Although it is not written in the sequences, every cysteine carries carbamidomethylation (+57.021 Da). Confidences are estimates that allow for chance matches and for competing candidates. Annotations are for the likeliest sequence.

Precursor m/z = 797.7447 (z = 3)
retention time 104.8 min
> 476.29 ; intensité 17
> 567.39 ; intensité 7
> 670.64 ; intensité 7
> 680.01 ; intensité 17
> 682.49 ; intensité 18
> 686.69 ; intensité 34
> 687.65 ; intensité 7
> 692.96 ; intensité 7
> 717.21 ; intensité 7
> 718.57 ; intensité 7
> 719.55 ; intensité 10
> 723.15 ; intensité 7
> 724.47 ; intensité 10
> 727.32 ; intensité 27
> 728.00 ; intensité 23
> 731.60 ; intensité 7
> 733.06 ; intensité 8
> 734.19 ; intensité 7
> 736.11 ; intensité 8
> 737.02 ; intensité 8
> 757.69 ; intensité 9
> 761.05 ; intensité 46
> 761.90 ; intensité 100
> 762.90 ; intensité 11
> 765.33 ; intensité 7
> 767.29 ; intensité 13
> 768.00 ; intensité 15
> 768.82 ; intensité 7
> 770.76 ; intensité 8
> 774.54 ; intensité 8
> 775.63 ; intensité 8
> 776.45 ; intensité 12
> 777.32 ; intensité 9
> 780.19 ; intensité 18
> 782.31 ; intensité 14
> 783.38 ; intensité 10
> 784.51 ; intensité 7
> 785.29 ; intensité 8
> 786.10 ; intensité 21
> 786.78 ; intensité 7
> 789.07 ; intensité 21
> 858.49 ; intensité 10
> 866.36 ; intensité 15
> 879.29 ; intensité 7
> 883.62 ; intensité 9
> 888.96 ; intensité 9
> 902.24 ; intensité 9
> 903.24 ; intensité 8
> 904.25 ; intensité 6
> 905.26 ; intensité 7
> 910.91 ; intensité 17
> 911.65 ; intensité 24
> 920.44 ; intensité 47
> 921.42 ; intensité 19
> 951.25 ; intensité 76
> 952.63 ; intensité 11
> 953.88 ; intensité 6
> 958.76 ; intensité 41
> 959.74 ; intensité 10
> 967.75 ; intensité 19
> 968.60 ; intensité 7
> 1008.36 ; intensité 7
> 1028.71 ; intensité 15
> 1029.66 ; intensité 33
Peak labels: y4 567.39; y8 920.44; y12(2+) 682.49; y14(2+) +AV 767.29; b8 858.49; b10 +AV 1028.71; b13(2+) +TQT 680.01; b7-H2O or b14-H2O(2+) 727.32; y8 iso1 921.42
Proposed sequence: VN(+0.98)LTTNTIAVTQTLPNAAYNN(+0.98)R
Chance of being right: 10%
Also possible: VN(+0.98)LTTNTIAVTQTLPNAAYN(+0.98)NR - 10%; VNLTTN(+0.98)TIAVTQTLPNAAYNN(+0.98)R - 5%; VNLTTN(+0.98)TIAVTQTLPNAAYN(+0.98)NR - 5%
The doubt is over which residue is modified.
Precursor neutral mass: 2390.212 Da

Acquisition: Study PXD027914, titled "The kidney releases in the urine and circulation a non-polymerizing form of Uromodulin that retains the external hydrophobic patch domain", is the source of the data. Sample source (organism): Homo sapiens. Sample conditions: method: Orbitrap Fusion Lumos, trypsin digest, CID. Cleavage enzyme: trypsin. Precursors were fragmented using CID. Fragments were measured at unit resolution, so match them within 0.5 m/z.